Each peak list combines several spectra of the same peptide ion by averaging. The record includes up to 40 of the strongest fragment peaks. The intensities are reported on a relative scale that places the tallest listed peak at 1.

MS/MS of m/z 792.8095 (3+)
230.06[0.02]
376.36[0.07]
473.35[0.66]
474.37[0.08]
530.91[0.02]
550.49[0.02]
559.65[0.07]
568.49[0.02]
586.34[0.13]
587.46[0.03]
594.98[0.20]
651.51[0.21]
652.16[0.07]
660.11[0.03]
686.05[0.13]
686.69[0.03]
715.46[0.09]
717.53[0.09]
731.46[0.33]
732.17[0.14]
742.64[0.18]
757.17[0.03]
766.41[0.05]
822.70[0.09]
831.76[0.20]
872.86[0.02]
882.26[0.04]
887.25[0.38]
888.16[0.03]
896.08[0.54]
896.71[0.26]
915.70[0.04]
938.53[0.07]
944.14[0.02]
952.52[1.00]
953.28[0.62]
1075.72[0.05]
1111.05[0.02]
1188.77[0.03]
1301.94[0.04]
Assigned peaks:
y1 376.36
y2 473.35
y2 M+1 474.37
b6^2 530.91
y3-H2O 568.49
y3 586.34
y8^2 or b8^2 594.98
b9^2 651.51
b2 686.69
y4 715.46
b10^2 731.46
b12-H2O^2 822.70
b12^2 831.76
b4 872.86
y6 915.70
b14^2 952.52
y7 1075.72
b9 1301.94
Top hit: (tmt)-K(tmt)VVSSTGALC(cam)LSEIPK(tmt) - very high
Modified residues: a TMT 6/10/11-plex tag on the N-terminus, a TMT 6/10/11-plex tag on K1, carbamidomethylation on C10 and a TMT 6/10/11-plex tag on K16
Calculated monoisotopic mass: 2375.4067 Da
Cleavages seen: 9 of 15
Order taken from the database: K1-V2, V3-S4, S5-T6, G7-L9, L11-S12

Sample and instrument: The specimen is from Zea mays. MS2 fragmentation method: CID. Fragment m/z values are accurate only to about 0.5.